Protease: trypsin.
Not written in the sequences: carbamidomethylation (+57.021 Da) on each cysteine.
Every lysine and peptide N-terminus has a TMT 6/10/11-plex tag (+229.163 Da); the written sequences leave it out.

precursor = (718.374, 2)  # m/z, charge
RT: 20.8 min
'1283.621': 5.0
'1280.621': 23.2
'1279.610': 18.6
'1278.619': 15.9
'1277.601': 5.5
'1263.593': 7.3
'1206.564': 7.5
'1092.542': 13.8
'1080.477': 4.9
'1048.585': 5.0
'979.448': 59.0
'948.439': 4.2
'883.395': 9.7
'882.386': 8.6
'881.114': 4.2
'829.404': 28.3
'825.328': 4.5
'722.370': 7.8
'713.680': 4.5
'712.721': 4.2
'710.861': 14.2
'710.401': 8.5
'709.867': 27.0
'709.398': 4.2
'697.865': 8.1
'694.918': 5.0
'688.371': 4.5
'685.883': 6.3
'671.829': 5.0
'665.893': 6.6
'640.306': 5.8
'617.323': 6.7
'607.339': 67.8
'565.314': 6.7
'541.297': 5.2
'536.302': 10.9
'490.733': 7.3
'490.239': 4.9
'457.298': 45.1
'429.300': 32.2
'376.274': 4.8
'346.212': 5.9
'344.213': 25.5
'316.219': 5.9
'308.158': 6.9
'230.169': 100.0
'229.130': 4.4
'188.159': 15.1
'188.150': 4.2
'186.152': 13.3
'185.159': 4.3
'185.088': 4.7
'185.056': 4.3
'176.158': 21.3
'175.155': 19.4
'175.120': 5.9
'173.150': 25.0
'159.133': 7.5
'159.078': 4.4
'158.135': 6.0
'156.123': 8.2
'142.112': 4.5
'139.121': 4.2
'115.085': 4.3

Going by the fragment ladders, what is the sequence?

With m/z 718.374 and charge 2+, the precursor has a neutral mass of 1434.733 Da.

y series, read from the C-terminus, starting from water plus a proton (19.018):
y1 376.274: +357.256 = K(+229.16)
y2 536.302: +160.028 = C(+57.02)
y3 607.339: +71.037 = A
y4 722.370: +115.031 = D
y5 882.386: +160.016 = C(+57.02)
y6 979.448: +97.062 = P
y7 1092.542: +113.094 = L/I
The whole peptide (MH+) lies 343.20 above the last y ion, matching N with the terminal +229.16

Reading the b ions from the N-terminus, with a proton (1.007) as the start:
b1 344.213: +343.206 = N with the terminal +229.16
b2 457.298: +113.085 = L/I
b? 829.404: +372.106 = a gap, not read here
Delta (MH+ - H2O - last b): 588.33 = a gap, not read here

The spectrum is assigned to NLPCDACK, calculated mass 1434.737 Da. The mass differences alone cannot distinguish L from I.

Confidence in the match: secure
Peak assignments: intact tag = 230.17; a1 = 316.22; b1 = 344.21; y1 = 376.27; a2 = 429.30; b2 = 457.30; y6^2 = 490.24; y2 = 536.30; y3 = 607.34; precursor-NH3^2 = 709.87; y4 = 722.37; b5 = 829.40; y5 = 882.39; y5 iso1 = 883.40; y6 = 979.45; y7 = 1092.54